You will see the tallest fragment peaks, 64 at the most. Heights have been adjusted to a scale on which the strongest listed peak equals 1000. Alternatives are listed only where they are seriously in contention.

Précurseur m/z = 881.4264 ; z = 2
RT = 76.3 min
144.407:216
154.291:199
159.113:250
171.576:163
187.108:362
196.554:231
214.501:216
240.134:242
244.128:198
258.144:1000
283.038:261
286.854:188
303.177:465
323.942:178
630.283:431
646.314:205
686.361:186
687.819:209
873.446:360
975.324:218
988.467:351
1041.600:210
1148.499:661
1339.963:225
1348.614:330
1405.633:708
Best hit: SVAVGSLC(cam)DNIEVDQR
Confidence in the match: 0.99
Not ruled out: none
Calculated monoisotopic mass: 1760.8363 Da
Precursor mass error: +1.1 ppm
Explained intensity: 62%
Backbone bonds with an ion: 9 of 15
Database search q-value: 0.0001
Organism: Sparus aurata
Order not shown by the fragments: S1-V2, S6-L7, N10-I11, E12-D14, Q15-R16
Peak identities:
303.177  y2
646.314  y5
873.446  y7
988.467  y8
1148.499  y9
1348.614  y11
1405.633  y12
187.108  b2
258.144  b3
240.134  b3-H2O
159.113  a2
244.128  int. VGS

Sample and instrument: The biological source of the sample is Sparus aurata. Sample details: material: liver; trial: net handling; time: 45 days. Proteolysis: trypsin. Instrument of acquisition: Q Exactive.